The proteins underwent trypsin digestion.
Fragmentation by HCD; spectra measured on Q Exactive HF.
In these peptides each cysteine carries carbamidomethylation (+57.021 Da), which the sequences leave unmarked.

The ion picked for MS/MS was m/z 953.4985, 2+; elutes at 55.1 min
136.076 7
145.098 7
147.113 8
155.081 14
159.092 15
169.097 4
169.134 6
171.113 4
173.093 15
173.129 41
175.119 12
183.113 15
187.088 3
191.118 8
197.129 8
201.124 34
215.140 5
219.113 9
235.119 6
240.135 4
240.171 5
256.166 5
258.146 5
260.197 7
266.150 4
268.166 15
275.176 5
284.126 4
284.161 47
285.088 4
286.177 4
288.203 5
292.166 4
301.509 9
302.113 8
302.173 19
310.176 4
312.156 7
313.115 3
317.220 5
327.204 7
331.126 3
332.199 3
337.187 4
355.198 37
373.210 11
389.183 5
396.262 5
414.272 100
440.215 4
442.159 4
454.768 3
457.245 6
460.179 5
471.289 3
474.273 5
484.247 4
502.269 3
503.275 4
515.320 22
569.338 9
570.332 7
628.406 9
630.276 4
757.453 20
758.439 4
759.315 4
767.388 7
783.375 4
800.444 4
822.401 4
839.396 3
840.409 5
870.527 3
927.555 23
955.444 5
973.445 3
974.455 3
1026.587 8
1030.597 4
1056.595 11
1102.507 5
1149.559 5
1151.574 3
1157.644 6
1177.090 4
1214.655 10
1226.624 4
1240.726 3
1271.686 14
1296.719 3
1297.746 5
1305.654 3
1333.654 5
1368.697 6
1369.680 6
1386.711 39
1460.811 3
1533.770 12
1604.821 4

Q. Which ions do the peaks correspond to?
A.
147.113: y1
260.197: y2
317.220: y3
414.272: y4
515.320: y5
628.406: y6
757.453: y7
870.527: y8
927.555: y9
1056.595: y10
1157.644: y11
1214.655: y12
1271.686: y13
1386.711: y14
1533.770: y15
767.388: y15²⁺
1604.821: y16
201.124: b2
302.173: b3
373.210: b4
1149.559: b12
396.262: y4-H2O
1368.697: y14-H2O
1369.680: y14-NH3
183.113: b2-H2O
284.161: b3-H2O
355.198: b4-H2O
502.269: b5-H2O
173.129: a2
145.098: internal TA-CO
155.081: internal PG
171.113: internal GI
173.093: internal TA
191.118: internal AF-CO
197.129: internal LT-H2O
215.140: internal LT
219.113: internal AF
268.166: internal PGL
286.177: internal LTA
331.126: internal N[Deamidated]GGT

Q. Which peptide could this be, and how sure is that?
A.
#1 SLTAFN[Deamidated]GGTEGIELTPGLK [very strong]

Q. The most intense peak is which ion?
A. It is y4 at m/z 414.272: the last 4 residues (PGLK), charge 1+.